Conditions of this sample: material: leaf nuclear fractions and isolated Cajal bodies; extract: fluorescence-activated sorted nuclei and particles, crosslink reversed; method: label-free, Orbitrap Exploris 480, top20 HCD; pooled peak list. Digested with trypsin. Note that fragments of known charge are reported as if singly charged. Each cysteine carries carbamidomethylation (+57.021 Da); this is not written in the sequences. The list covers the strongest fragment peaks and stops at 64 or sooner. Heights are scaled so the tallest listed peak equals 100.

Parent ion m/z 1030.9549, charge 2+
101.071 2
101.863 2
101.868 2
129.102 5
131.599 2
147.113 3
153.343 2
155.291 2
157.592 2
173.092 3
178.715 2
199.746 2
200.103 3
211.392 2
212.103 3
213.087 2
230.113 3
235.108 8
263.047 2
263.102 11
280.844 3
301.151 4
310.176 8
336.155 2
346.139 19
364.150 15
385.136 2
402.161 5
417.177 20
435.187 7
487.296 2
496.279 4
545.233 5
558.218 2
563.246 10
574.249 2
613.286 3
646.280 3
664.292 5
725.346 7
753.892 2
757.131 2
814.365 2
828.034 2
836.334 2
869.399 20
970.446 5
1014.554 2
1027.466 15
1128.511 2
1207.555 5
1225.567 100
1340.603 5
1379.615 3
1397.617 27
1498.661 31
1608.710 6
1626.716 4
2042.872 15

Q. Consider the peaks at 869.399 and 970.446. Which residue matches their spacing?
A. The spacing comes out at 101.047. That corresponds to threonine (T), residue mass 101.048.

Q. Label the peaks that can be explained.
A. y1 = 147.11, y2 = 310.18, y4 = 496.28, y7 = 725.35, y9 = 869.40, y10 = 970.45, y11 = 1027.47, y12 = 1128.51, y13 = 1225.57, y13++ = 613.29, y14 = 1340.60, y15 = 1397.62, y16 = 1498.66, y17 = 1626.72, b2 = 263.10, b3 = 364.15, b4 = 435.19, b5 = 563.25, b6 = 664.29, b8 = 836.33, y1-H2O = 129.10, y13-H2O = 1207.56, y15-H2O = 1379.62, y17-H2O = 1608.71, b3-H2O = 346.14, b4-H2O = 417.18, b5-H2O = 545.23, b6-H2O = 646.28, a2 = 235.11, a3 = 336.16, internal TA = 173.09, internal AQ = 200.10, internal QT-H2O = 212.10, internal DP = 213.09, internal QT = 230.11, internal TAQ = 301.15, internal QTGD = 402.16, immonium Q = 101.07

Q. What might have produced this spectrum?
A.
1. DFTAQTGDPTGTGSGGDSVYK (secure)